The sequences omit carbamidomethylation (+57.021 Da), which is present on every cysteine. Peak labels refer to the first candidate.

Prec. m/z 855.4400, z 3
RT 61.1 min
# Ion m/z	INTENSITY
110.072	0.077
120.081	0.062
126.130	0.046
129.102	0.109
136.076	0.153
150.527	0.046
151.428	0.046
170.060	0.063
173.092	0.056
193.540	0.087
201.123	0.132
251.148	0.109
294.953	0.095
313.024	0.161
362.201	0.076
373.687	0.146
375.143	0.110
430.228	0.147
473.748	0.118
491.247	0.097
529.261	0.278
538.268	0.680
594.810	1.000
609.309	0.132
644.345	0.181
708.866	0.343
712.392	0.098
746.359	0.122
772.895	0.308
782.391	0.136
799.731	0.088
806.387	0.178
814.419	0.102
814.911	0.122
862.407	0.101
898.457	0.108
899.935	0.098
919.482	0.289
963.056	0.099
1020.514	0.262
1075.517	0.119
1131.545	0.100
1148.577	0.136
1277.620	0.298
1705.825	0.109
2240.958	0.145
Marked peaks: 110.072 immonium H, 129.102 y1-H2O, 173.092 y3-NH3²⁺, 201.123 int. LS, 251.148 int. HL, 362.201 y3, 373.687 b6²⁺, 430.228 b7²⁺, 473.748 b8²⁺, 491.247 y4, 529.261 b9-H2O²⁺, 538.268 b9²⁺, 594.810 b10²⁺, 609.309 b5, 644.345 b11²⁺, 708.866 b12²⁺, 746.359 b6, 772.895 b13²⁺, 806.387 y7, 814.419 b14-H2O²⁺, 814.911 b14-NH3²⁺, 919.482 y8, 1020.514 y9, 1075.517 b9, 1131.545 y10-NH3, 1148.577 y10, 1277.620 y11, 1705.825 y15
Leading candidate: RHLSDHLSELVEQTLSDLEQSK
Estimated probability: 99%
Modifications: none; Error: +4.0 ppm; Species: Homo sapiens; Observed mass: 2563.298 Da

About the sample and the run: Taxon: Homo sapiens. These are HCD spectra.